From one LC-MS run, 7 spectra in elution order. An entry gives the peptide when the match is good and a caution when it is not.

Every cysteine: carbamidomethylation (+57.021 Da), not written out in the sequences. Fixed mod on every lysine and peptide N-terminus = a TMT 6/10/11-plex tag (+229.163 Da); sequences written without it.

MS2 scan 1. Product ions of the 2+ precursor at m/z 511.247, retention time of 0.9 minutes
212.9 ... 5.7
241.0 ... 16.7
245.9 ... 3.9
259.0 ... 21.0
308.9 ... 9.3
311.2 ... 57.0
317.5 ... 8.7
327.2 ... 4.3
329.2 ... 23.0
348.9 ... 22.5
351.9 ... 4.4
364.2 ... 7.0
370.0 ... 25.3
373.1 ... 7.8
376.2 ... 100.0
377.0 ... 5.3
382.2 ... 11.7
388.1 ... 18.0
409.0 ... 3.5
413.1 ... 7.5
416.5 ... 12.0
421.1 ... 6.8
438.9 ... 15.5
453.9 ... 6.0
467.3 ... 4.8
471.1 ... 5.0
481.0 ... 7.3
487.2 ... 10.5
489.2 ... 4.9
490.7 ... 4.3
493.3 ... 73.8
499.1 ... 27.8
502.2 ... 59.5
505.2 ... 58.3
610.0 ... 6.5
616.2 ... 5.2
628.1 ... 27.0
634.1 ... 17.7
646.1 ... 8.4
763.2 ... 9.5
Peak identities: no assignments
Possible sequences: unassigned

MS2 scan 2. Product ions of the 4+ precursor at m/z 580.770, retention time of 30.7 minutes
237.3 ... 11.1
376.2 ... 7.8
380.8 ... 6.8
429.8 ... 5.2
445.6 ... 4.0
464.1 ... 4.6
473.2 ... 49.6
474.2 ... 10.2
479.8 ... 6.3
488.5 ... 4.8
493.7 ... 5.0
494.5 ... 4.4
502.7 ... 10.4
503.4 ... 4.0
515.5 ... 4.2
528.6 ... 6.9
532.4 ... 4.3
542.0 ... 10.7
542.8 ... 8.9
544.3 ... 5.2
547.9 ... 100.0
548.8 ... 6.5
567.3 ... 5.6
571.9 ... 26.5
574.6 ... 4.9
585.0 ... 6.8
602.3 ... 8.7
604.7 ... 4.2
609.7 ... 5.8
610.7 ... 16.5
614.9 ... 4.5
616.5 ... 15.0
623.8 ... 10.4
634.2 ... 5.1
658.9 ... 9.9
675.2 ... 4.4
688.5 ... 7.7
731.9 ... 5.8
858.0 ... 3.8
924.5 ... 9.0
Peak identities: [(376.2, "y1"), (473.2, "y2"), (237.3, "y2++"), (675.2, "y4"), (502.7, "y7++"), (623.8, "y9++"), (688.5, "y10++"), (731.9, "y11++"), (602.3, "b9++"), (658.9, "b10++"), (544.3, "b4-H3PO4"), (474.2, "y2 13C")]
Possible sequences:
1. SAS[Phospho]SDTSEELNSQDSPK | very weak, 35%
2. SASS[Phospho]DTSEELNSQDSPK | very weak, 35%
3. S[Phospho]ASSDTSEELNSQDSPK | very weak, 15%
4. SASSDT[Phospho]SEELNSQDSPK | very weak, 10%

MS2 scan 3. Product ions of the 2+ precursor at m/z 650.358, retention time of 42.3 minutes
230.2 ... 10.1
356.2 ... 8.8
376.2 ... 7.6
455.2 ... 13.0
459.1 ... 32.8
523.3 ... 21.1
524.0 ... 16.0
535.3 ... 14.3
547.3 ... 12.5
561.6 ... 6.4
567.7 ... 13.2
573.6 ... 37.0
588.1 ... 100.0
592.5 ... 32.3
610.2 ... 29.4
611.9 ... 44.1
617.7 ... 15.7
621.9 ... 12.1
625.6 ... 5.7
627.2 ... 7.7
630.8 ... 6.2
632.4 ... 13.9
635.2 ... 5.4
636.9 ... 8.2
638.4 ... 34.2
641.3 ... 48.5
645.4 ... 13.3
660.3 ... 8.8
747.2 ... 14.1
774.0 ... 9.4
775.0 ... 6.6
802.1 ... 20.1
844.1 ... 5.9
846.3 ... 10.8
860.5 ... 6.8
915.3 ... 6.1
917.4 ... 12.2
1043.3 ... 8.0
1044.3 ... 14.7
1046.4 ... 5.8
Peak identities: [(376.2, "y1"), (547.3, "y3"), (660.3, "y4"), (747.2, "y5"), (846.3, "y6"), (915.3, "y7-H3PO4"), (356.2, "b2-H3PO4"), (455.2, "b3-H3PO4"), (641.3, "p-H2O++")]
Possible sequences:
1. GS[Phospho]VSLGNK | strong, 95%
Elemental formula: C47[13C]8H97N12[15N]2O19P | Share of listed intensity explained: 19% | Bond coverage: 5 of 7

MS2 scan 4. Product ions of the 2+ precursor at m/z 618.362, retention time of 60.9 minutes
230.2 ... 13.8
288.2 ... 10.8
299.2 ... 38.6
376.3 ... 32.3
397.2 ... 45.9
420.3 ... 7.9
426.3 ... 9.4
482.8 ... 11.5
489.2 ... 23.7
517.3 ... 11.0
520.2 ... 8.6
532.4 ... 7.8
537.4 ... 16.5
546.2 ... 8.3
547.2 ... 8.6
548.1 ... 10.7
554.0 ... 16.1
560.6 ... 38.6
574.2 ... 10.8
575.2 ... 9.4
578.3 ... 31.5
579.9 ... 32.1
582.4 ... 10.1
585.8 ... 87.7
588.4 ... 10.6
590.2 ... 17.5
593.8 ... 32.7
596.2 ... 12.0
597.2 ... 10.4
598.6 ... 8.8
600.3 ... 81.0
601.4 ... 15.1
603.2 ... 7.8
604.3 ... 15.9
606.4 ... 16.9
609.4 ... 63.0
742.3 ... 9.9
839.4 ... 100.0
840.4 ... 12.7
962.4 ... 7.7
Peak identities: [(376.3, "y1"), (489.2, "y2"), (588.4, "y3"), (742.3, "y5"), (839.4, "y6"), (420.3, "y6++"), (397.2, "b1"), (609.4, "p-H2O++"), (840.4, "y6 13C")]
Possible sequences:
1. S[Phospho]PPGVLK | moderate, 75%

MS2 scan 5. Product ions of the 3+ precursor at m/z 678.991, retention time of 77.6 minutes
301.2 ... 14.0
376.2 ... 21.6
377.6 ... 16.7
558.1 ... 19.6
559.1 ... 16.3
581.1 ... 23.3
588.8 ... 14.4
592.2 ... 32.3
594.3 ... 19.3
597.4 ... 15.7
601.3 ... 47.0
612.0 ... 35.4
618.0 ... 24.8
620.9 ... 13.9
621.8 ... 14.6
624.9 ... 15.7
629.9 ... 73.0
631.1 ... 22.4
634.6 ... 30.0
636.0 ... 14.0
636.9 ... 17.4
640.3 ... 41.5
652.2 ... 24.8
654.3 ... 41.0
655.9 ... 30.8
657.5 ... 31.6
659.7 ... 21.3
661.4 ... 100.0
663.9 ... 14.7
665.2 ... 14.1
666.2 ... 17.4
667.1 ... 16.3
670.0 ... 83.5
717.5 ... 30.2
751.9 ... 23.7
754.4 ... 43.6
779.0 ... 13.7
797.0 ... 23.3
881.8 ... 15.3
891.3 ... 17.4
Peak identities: no assignments
Possible sequences: unidentified

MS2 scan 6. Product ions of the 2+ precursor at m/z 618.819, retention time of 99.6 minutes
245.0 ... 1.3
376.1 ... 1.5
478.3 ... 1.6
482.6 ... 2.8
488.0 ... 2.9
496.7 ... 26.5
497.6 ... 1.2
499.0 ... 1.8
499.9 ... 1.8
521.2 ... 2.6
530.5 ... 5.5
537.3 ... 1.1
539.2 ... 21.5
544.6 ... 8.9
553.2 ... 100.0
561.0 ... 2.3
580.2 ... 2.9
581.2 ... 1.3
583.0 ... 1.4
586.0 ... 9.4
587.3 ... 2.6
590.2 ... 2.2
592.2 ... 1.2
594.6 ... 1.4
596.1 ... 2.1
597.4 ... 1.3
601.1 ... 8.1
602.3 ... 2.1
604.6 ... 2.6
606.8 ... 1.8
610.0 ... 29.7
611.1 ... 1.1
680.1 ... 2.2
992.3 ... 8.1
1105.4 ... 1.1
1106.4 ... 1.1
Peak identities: no assignments
Possible sequences: unknown

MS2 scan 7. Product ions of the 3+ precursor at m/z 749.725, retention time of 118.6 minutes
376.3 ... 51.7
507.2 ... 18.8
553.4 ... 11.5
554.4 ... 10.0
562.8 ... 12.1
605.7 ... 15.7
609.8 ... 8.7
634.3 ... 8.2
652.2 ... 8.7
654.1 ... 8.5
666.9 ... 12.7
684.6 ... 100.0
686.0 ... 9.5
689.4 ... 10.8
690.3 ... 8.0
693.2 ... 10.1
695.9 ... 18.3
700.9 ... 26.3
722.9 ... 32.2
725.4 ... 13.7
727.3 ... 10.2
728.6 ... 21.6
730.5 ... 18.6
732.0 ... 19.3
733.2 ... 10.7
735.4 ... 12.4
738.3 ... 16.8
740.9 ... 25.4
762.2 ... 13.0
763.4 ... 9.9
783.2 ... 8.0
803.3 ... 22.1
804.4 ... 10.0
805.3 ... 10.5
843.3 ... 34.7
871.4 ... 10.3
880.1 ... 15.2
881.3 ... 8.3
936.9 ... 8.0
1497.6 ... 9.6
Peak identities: [(376.3, "y1"), (507.2, "y2"), (654.1, "y3"), (880.1, "y5"), (634.3, "b3"), (762.2, "b4"), (684.6, "b9++"), (936.9, "b13++"), (881.3, "y5 13C")]
Possible sequences:
1. YQLQSQENFEPFMK | strong, 85%
Elemental formula: C97[13C]8H157N21[15N]2O29S | Share of listed intensity explained: 34% | Bond coverage: 6 of 13

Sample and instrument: This sample is of Mus musculus origin. Experimental condition: strain: Collaborative Cross strains (mixed in multiplex); material: liver; treatment: fasted 6 hours; extract: Fe-NTA phosphopeptide enrichment; multiplexed samples: male and female mice of 58 Collaborative Cross strains plus pooled reference. Enzyme: trypsin. The fragments were produced by CID. Fragment m/z values are accurate only to about 0.5.